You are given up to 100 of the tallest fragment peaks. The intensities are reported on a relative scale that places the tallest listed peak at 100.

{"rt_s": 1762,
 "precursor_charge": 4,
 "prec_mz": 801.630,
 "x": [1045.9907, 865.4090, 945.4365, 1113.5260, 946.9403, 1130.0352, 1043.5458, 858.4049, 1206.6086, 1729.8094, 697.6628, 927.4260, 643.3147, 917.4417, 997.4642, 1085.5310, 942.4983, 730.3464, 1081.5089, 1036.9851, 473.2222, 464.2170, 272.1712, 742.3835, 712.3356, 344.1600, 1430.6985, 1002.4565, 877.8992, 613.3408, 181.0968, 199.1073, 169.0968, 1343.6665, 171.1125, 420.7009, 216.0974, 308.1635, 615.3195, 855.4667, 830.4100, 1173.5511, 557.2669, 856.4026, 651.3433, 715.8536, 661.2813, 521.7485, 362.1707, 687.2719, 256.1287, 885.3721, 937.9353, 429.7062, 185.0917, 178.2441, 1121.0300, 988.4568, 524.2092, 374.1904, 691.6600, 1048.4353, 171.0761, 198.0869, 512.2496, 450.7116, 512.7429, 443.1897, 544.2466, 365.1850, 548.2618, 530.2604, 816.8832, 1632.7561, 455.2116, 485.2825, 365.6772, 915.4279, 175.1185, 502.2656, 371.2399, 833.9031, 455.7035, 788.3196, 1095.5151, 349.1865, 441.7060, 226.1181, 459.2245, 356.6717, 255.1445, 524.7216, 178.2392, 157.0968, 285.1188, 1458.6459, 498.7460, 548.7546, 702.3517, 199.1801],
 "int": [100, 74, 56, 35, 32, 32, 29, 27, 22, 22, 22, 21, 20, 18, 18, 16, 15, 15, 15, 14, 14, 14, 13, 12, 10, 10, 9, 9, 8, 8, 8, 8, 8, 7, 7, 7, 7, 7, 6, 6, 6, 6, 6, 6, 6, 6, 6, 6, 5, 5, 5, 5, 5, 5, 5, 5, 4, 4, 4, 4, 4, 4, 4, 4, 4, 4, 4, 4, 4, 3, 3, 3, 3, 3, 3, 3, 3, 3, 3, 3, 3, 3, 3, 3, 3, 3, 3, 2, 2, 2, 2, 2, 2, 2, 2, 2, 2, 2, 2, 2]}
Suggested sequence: AGDRGSVSQSPAPTYPSDSHYTSLEQNVPR (prob. 99%)
Molecular formula: C135H207N41O50 | Calculated mass: 3202.4915 Da | Explained intensity: 89% | Cleavages seen: 23 of 29 | Protein: Protein bassoon (BSN, Q9UPA5) | Protein positions: 3200-3229 | Order not shown by the fragments: A1-S6, S17-D18
Fragment ions:
| m/z | ion |
|---|---|
| 157.0968 | int SP-CO |
| 169.0968 | int PA |
| 171.1125 | int PT-CO |
| 175.1185 | y1 |
| 181.0968 | int PT-H2O |
| 185.0917 | int SP |
| 199.1073 | int PT |
| 216.0974 | a3 |
| 255.1445 | y2-NH3 |
| 256.1287 | int SPA |
| 272.1712 | y2 |
| 344.1600 | int PTY-H2O |
| 356.6717 | b8-H2O++ |
| 362.1707 | int PTY |
| 365.6772 | b8++ |
| 371.2399 | y3 |
| 420.7009 | b9-H2O++ |
| 429.7062 | b9++ |
| 459.2245 | int PTYP |
| 464.2170 | b10-H2O++ |
| 473.2222 | b10++ |
| 485.2825 | y4 |
| 512.7429 | b11-H2O++ |
| 521.7485 | b11++ |
| 524.2092 | int PSDSH |
| 530.2604 | int PAPTY |
| 544.2466 | b6 |
| 548.2618 | b12-H2O++ |
| 548.7546 | b12-NH3++ |
| 557.2669 | b12++ |
| 613.3408 | y5 |
| 615.3195 | a7 |
| 643.3147 | b7 |
| 661.2813 | int PTYPSD |
| 687.2719 | int PSDSHY |
| 697.6628 | y18+++ |
| 702.3517 | a8 |
| 712.3356 | b8-H2O |
| 715.8536 | y12++ |
| 730.3464 | b8 |
| 742.3835 | y6 |
| 816.8832 | y14++ |
| 830.4100 | a9 |
| 855.4667 | y7 |
| 856.4026 | y15-H2O++ |
| 858.4049 | b9 |
| 865.4090 | y15++ |
| 917.4417 | a10 |
| 927.4260 | b10-H2O |
| 937.9353 | y16-H2O++ |
| 942.4983 | y8 |
| 945.4365 | b10 |
| 946.9403 | y16++ |
| 988.4568 | y17-H2O++ |
| 997.4642 | y17++ |
| 1036.9851 | y18-H2O++ |
| 1043.5458 | y9 |
| 1045.9907 | y18++ |
| 1081.5089 | y19++ |
| 1085.5310 | a12 |
| 1095.5151 | b12-H2O |
| 1113.5260 | b12 |
| 1121.0300 | y20-H2O++ |
| 1130.0352 | y20++ |
| 1173.5511 | y21++ |
| 1206.6086 | y10 |
| 1343.6665 | y11 |
| 1430.6985 | y12 |
| 1632.7561 | y14 |
| 1729.8094 | y15 |

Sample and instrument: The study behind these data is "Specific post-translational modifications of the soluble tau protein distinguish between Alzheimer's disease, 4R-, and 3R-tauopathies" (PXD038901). Origin (species): Homo sapiens. Experimental condition: material: post mortem brain cortex. Protease for the digest: trypsin. The measurements used Orbitrap Fusion Lumos as the mass spectrometer and HCD for fragmentation.